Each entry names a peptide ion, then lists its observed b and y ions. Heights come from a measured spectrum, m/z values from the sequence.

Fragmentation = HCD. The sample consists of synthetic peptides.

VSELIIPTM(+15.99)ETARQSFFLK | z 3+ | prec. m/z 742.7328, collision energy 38
ion 147.1128: 79 y(1)
ion 187.1077: 58 b(2)
ion 260.1969: 60 y(2)
ion 316.1503: 85 b(3)
ion 407.2653: 36 y(3)
ion 429.2344: 75 b(4)
ion 554.3337: 6 y(4)
ion 641.3657: 6 y(5)
ion 687.3477: 6 y(11)^2
ion 737.8716: 13 y(12)^2
ion 769.4243: 6 y(6)
ion 786.3979: 100 y(13)^2
ion 842.9400: 26 y(14)^2
ion 925.5254: 6 y(7)
ion 996.5625: 8 y(8)
ion 1097.6102: 23 y(9)
ion 1226.6528: 19 y(10)
ion 1571.7887: 15 y(13)

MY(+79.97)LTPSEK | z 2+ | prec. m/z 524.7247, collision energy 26
ion 147.1128: 19 y(1)
ion 276.1554: 7 y(2)
ion 363.1874: 8 y(3)
ion 375.0774: 97 b(2)
ion 460.2402: 100 y(4)
ion 488.1615: 41 b(3)
ion 561.2878: 47 y(5)
ion 589.2092: 43 b(4)
ion 674.3719: 81 y(6)
ion 773.2939: 2 b(6)
ion 902.3365: 3 b(7)
ion 917.4016: 69 y(7)

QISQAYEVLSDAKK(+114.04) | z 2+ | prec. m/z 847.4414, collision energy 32
ion 242.1499: 38 b(2)
ion 261.1557: 48 y(1)
ion 329.1819: 29 b(3)
ion 389.2507: 73 y(2)
ion 457.2405: 8 b(4)
ion 460.2878: 84 y(3)
ion 528.2776: 14 b(5)
ion 575.3148: 41 y(4)
ion 662.3468: 100 y(5)
ion 775.4308: 92 y(6)
ion 820.3835: 9 b(7)
ion 874.4993: 61 y(7)
ion 1003.5419: 69 y(8)
ion 1166.6052: 78 y(9)
ion 1237.6423: 59 y(10)
ion 1365.7009: 12 y(11)
ion 1452.7329: 70 y(12)
ion 1565.8170: 5 y(13)

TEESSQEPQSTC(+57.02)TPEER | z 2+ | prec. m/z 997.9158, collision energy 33
ion 175.1190: 5 y(1)
ion 231.0975: 15 b(2)
ion 304.1616: 7 y(2)
ion 360.1401: 9 b(3)
ion 447.1722: 4 b(4)
ion 530.2569: 30 y(4)
ion 534.2042: 2 b(5)
ion 602.7668: 10 y(10)^2
ion 631.3046: 9 y(5)
ion 662.2628: 2 b(6)
ion 791.3054: 18 b(7)
ion 892.3829: 11 y(7)
ion 979.4149: 15 y(8)
ion 1107.4735: 3 y(9)
ion 1204.5262: 100 y(10)
ion 1333.5688: 19 y(11)
ion 1461.6274: 5 y(12)
ion 1548.6594: 5 y(13)
ion 1635.6915: 3 y(14)

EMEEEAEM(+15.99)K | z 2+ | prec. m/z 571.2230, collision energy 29
ion 147.1128: 16 y(1)
ion 261.0904: 30 b(2)
ion 294.1482: 56 y(2)
ion 390.1329: 8 b(3)
ion 423.1908: 34 y(3)
ion 494.2279: 100 y(4)
ion 506.7017: 8 y(8)^2
ion 519.1755: 2 b(4)
ion 623.2705: 84 y(5)
ion 752.3131: 83 y(6)
ion 881.3557: 99 y(7)
ion 1012.3962: 5 y(8)

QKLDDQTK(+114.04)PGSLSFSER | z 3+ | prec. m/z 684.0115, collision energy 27
ion 175.1190: 4 y(1)
ion 243.1396: 3 b(4)^2
ion 370.2449: 1 b(3)
ion 391.1936: 2 y(3)
ion 490.2458: 40 y(9)^2
ion 536.2751: 7 b(8)^2
ion 538.2620: 4 y(4)
ion 600.2988: 3 b(5)
ion 611.3148: 8 y(10)^2
ion 625.2940: 18 y(5)
ion 661.8386: 2 y(11)^2
ion 728.3574: 4 b(6)
ion 738.3781: 10 y(6)
ion 783.3813: 2 y(13)^2
ion 825.4101: 8 y(7)
ion 829.4050: 10 b(7)
ion 830.4205: 3 b(14)^2
ion 840.8948: 2 y(14)^2
ion 882.4316: 14 y(8)
ion 897.4368: 5 y(15)^2
ion 961.4843: 7 y(16)^2
ion 979.4843: 100 y(9)
ion 1071.5430: 6 b(8)
ion 1221.6222: 2 y(10)

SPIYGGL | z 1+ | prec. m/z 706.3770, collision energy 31
ion 132.1019: 10 y(1)
ion 185.0921: 47 b(2)
ion 189.1234: 17 y(2)
ion 246.1448: 19 y(3)
ion 298.1761: 100 b(3)
ion 409.2082: 39 y(4)
ion 461.2395: 39 b(4)
ion 518.2609: 12 b(5)
ion 575.2824: 10 b(6)
ion 619.3450: 9 y(6)